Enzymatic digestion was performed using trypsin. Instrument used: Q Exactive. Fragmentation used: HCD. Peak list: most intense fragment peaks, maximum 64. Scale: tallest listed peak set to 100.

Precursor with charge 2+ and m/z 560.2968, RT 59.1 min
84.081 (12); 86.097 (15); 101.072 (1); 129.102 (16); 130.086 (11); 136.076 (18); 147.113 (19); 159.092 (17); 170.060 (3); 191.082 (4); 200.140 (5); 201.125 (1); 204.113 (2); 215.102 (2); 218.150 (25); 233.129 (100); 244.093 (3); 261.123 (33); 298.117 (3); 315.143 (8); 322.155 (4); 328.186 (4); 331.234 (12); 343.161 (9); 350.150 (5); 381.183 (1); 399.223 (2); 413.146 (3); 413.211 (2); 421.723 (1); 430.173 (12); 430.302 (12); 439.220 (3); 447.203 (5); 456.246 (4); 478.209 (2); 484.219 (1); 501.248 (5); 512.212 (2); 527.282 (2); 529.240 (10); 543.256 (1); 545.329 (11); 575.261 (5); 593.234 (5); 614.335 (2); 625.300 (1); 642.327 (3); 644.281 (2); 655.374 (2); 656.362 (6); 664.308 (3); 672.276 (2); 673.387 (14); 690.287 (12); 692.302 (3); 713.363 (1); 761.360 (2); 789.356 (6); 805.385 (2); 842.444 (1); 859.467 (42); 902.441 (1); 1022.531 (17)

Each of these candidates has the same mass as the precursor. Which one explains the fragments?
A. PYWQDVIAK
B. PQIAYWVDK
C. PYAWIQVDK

The answer is PYWQDVIAK, option A.

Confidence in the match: 0.99
What each peak is: 84.081: immonium K-NH3 | 86.097: immonium L/I | 101.072: immonium Q | 129.102: y1-H2O | 130.086: y1-NH3 | 136.076: immonium Y | 147.113: y1 | 159.092: immonium W | 200.140: y2-H2O | 201.125: y2-NH3 | 215.102: DV internal | 218.150: y2 | 233.129: a2 | 244.093: QD internal | 261.123: b2 | 315.143: WQ internal | 322.155: YW-CO internal | 328.186: DVI internal | 331.234: y3 | 343.161: QDV internal | 350.150: YW internal | 399.223: DVIA internal | 421.723: y7-NH3 2+ | 430.173: WQD internal | 430.302: y4 | 447.203: b3 | 456.246: QDVI internal | 478.209: YWQ internal | 529.240: WQDV internal | 545.329: y5 | 575.261: b4 | 593.234: YWQD internal | 655.374: y6-H2O | 656.362: y6-NH3 | 672.276: b5-H2O | 673.387: y6 | 690.287: b5 | 761.360: a6 | 789.356: b6 | 842.444: y7-NH3 | 859.467: y7 | 902.441: b7 | 1022.531: y8